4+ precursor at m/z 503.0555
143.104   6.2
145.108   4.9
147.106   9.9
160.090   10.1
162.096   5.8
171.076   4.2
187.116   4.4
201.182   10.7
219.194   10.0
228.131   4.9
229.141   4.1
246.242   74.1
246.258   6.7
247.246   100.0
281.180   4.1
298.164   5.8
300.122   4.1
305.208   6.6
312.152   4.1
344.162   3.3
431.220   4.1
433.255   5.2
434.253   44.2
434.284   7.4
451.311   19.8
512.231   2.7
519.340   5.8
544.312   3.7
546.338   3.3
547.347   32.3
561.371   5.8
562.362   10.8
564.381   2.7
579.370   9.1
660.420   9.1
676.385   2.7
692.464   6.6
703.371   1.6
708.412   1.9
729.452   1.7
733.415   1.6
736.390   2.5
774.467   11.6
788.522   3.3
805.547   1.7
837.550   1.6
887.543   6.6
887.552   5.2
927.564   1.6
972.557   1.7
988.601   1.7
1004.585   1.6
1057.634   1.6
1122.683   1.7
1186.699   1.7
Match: (itraq8)-EILNLTSELLQK(itraq8), firm
Mods: an iTRAQ 8-plex tag on the N-terminus and an iTRAQ 8-plex tag on K12
Molecular formula: C76[13C]14H157N21[15N]2O27
Cleavages seen: 10 of 11
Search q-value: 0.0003
Protein match: Actin-histidine N-methyltransferase (Setd3, Q91WC0)
Location: 24-35
Taxon: Mus musculus
Stretches of unproven order: S7-E8
What each peak is:
143.104   6.2 <?>
145.108   4.9 <?>
147.106   9.9 <?>
160.090   10.1 <?>
162.096   5.8 <?>
171.076   4.2 <?>
187.116   4.4 <?>
201.182   10.7 <?>
219.194   10.0 <?>
228.131   4.9 <?>
229.141   4.1 <?>
246.242   74.1 <?>
246.258   6.7 <?>
247.246   100.0 <?>
281.180   4.1 <?>
298.164   5.8 <?>
300.122   4.1 <?>
305.208   6.6 <?>
312.152   4.1 <?>
344.162   3.3 <?>
431.220   4.1 <?>
433.255   5.2 <?>
434.253   44.2 <b(1)+>
434.284   7.4 <y(1)-NH3+>
451.311   19.8 <y(1)+>
512.231   2.7 <?>
519.340   5.8 <a(2)+>
544.312   3.7 <?>
546.338   3.3 <?>
547.347   32.3 <b(2)+>
561.371   5.8 <y(2)-H2O+>
562.362   10.8 <?>
564.381   2.7 <?>
579.370   9.1 <y(2)+>
660.420   9.1 <b(3)+>
676.385   2.7 <?>
692.464   6.6 <y(3)+>
703.371   1.6 <?>
708.412   1.9 <?>
729.452   1.7 <?>
733.415   1.6 <?>
736.390   2.5 <?>
774.467   11.6 <b(4)+>
788.522   3.3 <y(4)-NH3+>
805.547   1.7 <y(4)+>
837.550   1.6 <?>
887.543   6.6 <?>
887.552   5.2 <b(5)+>
927.564   1.6 <?>
972.557   1.7 <?>
988.601   1.7 <b(6)+>
1004.585   1.6 <y(6)-NH3+>
1057.634   1.6 <b(7)-H2O+>
1122.683   1.7 <y(7)+>
1186.699   1.7 <?>

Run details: The sample under study is from Mus musculus. Sample conditions: material: cultured fibroblast cells; time: 24 h treatment; medium: DMEM with 10% fetal bovine serum; mixed in run: normal NIH-3T3 and Ras-transformed NIH-3T3 cells treated with vehicle (DMSO), geldanamycin, PU-H71 or pochoxime A. The protease here was trypsin. Instrument: TripleTOF 5600.